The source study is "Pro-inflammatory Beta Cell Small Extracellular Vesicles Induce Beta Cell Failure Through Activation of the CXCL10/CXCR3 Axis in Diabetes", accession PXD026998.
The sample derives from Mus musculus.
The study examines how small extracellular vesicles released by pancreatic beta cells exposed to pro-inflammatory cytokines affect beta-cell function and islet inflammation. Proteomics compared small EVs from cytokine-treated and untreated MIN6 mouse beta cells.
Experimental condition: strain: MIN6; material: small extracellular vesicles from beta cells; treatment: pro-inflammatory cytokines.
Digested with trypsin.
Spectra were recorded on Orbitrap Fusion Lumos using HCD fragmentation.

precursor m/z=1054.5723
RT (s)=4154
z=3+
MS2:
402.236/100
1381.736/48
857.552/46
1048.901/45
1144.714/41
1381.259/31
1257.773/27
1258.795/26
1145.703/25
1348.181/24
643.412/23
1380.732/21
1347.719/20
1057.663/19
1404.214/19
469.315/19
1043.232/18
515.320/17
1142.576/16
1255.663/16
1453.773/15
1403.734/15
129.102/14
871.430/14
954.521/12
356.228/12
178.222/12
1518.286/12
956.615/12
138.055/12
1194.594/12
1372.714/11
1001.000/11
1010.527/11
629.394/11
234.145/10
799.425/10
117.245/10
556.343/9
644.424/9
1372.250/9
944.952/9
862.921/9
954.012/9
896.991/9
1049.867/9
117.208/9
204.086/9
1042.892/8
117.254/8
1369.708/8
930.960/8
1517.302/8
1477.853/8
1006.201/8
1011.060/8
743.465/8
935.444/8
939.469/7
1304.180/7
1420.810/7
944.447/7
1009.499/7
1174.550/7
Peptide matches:
1) KQVLSNENTQLNSNNGYLSTVTIKIPASK 99%
Mods: none | Calculated mass: 3160.6728 Da | Mass error: +7.0 ppm | Matched intensity: 59% | Bonds covered: 19 of 28 | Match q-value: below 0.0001 | Source protein: Complement C3 (C3, Q2UVX4) | Location: 66-94 | Organism: Bos taurus | Neutral mass: 3160.695 Da
Interpreted peaks: y4 at 402.236, y8 at 857.552, precursor-NH3 3+ at 1048.901, y11 at 1144.714, y12 at 1257.773, y6 at 643.412, b25 2+ at 1380.732, y10 at 1057.663, b4 at 469.315, y5 at 515.320, b10 at 1142.576, b11 at 1255.663, y26 2+ at 1403.734, y1-H2O at 129.102, b16 2+ at 871.430, y18 2+ isotope at 954.521, b3 at 356.228, y9 at 956.615, b22-H2O 2+ at 1194.594, b18-NH3 2+ at 1001.000, y12 2+ at 629.394, y2 at 234.145, b7 at 799.425, b5 at 556.343, b17-NH3 2+ isotope at 944.952, b16-NH3 2+ at 862.921, y18 2+ at 954.012, y17 2+ at 896.991, b12 at 1369.708, y28 2+ at 1517.302, y14 at 1477.853, b17-NH3 2+ at 944.447, b18 2+ at 1009.499